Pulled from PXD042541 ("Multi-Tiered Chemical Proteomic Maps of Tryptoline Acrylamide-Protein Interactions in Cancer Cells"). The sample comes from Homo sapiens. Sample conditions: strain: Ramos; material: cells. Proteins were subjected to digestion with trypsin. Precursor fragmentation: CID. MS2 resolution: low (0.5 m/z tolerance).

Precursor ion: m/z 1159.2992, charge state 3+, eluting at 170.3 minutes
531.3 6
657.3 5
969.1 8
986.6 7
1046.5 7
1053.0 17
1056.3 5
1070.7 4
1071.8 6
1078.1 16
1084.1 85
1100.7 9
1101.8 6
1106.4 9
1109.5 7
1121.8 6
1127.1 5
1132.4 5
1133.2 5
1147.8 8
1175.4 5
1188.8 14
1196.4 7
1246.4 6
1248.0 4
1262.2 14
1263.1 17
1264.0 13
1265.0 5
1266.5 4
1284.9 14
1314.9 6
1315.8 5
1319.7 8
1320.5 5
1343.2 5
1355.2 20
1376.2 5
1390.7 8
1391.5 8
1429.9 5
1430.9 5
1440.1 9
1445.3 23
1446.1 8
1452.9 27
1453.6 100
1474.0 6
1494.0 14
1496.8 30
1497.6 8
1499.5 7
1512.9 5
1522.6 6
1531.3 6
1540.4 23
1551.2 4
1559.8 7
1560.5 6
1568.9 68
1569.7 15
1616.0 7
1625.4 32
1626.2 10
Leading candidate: NIIGSSPVADFSAIK(+304.21)ELDTLNNEIVDLQR, very high
Mods: a TMTpro tag on K15; Mass error: +6.5 ppm; Share of listed intensity explained: 17%; From protein: Epidermal growth factor receptor substrate 15 (EPS15, P42566); Species: Homo sapiens; Observed mass: 3474.876 Da
Interpreted peaks: 531.3 y4+, 986.6 y8+, 1314.9 y11+, 1429.9 y12+, 1053.0 y15++, 1262.2 y19++, 1319.7 y20++, 1355.2 y21++, 1452.9 y23++, 969.1 y23+++, 1132.4 b19++, 1100.7 y9+ or y16-NH3++, 1315.8 y11+ 13C, 1430.9 y12+ 13C